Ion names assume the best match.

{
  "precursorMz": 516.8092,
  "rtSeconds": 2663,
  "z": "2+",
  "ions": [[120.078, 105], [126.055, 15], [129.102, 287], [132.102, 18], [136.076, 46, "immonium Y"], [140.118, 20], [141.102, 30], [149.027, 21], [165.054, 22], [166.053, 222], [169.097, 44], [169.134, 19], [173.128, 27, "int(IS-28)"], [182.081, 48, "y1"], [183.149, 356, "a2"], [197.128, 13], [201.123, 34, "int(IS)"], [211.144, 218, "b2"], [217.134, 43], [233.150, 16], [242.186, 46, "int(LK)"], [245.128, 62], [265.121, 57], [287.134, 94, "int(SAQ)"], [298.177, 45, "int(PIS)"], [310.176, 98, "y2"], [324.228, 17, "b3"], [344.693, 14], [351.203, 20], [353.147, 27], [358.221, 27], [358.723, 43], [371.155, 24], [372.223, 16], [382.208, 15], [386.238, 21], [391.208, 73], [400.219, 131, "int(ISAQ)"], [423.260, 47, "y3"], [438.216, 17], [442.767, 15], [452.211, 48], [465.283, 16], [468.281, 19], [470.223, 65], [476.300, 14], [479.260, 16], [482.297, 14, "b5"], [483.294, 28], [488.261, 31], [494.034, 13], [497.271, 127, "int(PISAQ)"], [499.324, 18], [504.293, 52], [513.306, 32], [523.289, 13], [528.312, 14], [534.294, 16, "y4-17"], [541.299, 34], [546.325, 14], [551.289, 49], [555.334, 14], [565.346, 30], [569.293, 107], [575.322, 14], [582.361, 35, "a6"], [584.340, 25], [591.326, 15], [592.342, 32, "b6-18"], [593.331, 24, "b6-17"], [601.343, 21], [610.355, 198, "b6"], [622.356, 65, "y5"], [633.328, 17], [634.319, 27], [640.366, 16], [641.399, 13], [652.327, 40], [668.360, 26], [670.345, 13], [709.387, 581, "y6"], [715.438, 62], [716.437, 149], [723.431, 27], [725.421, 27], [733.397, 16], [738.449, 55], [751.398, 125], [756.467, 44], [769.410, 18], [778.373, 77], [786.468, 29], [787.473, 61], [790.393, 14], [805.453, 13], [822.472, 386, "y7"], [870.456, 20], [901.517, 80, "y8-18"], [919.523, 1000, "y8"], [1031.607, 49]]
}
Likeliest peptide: IPISAQLKY (99%)
Elemental formula: C49H81N11O13; Calculated mass: 1031.6015 Da; Mass error: +2.2 ppm; Matched intensity: 56%; Cleavages seen: 8 of 8; Measured neutral mass: 1031.604 Da; Residues the ladder does not order: none

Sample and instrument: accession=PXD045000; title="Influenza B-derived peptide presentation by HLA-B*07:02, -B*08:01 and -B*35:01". Species of origin: Homo sapiens. Sample details: strain: C1R.B*35:01; material: B-lymphoblastoid cells; genotype: transfected with HLA-B*35:01; treatment: uninfected; extract: HLA class I peptides immunopurified with W6/32 antibody; fraction: pool 8. Measurement was carried out with no protease digestion. Instrument of acquisition: Q Exactive.